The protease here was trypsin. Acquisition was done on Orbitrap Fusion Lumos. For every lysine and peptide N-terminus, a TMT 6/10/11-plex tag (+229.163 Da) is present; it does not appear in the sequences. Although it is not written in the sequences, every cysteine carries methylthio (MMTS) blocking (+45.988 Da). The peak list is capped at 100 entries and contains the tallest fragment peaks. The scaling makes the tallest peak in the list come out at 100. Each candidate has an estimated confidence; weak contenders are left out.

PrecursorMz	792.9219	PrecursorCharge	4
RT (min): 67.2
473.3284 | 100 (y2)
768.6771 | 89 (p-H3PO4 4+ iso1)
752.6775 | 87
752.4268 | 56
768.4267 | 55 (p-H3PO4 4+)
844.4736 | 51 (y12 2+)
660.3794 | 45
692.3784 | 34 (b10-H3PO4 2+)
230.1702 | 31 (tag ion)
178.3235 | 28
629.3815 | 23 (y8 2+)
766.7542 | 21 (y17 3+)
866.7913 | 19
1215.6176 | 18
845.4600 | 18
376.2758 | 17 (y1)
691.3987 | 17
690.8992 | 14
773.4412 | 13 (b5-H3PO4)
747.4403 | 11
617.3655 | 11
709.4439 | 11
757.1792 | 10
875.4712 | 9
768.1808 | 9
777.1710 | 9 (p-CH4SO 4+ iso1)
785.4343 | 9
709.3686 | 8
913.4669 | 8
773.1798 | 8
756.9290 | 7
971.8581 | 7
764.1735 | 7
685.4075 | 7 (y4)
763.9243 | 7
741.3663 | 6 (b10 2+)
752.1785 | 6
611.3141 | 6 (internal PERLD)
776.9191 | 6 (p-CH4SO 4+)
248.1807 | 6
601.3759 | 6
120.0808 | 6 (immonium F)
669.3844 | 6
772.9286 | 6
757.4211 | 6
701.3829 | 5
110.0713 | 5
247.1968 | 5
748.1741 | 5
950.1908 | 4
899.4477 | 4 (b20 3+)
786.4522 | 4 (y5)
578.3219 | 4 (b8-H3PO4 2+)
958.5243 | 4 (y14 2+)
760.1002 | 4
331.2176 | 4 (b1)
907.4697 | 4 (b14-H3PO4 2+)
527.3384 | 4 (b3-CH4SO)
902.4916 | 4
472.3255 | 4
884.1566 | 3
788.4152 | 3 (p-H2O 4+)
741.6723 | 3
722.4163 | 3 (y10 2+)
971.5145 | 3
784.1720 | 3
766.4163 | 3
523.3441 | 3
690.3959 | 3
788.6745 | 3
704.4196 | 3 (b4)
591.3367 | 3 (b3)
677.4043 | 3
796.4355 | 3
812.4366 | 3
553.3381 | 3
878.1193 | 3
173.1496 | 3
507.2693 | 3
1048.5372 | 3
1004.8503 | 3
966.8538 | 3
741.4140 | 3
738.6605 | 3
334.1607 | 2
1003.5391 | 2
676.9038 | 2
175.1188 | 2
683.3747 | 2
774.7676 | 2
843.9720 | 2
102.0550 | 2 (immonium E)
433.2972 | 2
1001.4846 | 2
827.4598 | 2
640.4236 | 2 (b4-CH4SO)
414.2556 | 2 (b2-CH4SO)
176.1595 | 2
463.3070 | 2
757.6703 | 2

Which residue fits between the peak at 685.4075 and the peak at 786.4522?
The step is 101.0447; threonine (T) has residue mass 101.0477 and matches it.

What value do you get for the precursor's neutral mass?
Using (m/z − 1.00728) × 4, the mass is 3167.658 Da.

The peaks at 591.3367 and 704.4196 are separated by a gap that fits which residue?
The gap comes to 113.0829. The residue that fits is leucine or isoleucine (L/I), residue mass 113.0841.

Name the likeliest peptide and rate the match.
TM[+15.9949]IIS[+79.9663]PERLDPFADGGKTPDPK [confident, 99%]

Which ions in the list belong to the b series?
b1, b3, b4, b10 and b20.

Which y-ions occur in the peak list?
y1, y2, y4, y5, y8, y10, y12, y14 and y17.

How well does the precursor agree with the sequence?
A theoretical m/z of 792.9209 puts the error at +1.2 ppm.

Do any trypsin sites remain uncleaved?
Yes, 2: after R8 and K17.